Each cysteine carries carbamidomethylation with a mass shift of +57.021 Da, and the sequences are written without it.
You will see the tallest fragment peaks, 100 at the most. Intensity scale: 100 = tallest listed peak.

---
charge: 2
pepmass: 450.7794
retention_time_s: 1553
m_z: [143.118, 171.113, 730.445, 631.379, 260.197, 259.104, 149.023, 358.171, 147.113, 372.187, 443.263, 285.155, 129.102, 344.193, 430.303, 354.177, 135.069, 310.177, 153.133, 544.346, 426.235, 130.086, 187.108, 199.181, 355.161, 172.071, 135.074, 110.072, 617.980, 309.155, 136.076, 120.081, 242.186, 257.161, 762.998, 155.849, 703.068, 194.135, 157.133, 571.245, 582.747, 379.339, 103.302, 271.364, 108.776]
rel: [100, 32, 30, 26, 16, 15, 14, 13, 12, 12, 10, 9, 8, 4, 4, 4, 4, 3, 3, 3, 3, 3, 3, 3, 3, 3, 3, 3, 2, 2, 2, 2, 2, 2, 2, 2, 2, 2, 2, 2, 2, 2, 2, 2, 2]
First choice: AVVSNGIIK
Probability correct: 99%
Next best: none in contention
PTMs: none; Error: +0.3 ppm; Observed mass: 899.544 Da; Order not shown by the fragments: A1-V2, G6-I7
What each peak is:
ion	m/z
a2	143.118
b2	171.113
y7	730.445
y6	631.379
y2	260.197
SNG internal	259.104
VSNG internal	358.171
y1	147.113
SNGI internal	372.187
NGI internal	285.155
y1-H2O	129.102
y4	430.303
y5	544.346
y1-NH3	130.086
VS internal	187.108
NG internal	172.071
a3	242.186

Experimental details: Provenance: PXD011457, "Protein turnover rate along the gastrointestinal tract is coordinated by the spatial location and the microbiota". The sample comes from Mus musculus. The sample: treatment: germ-free. Proteins were proteolysed with trypsin. The method of fragmentation was HCD.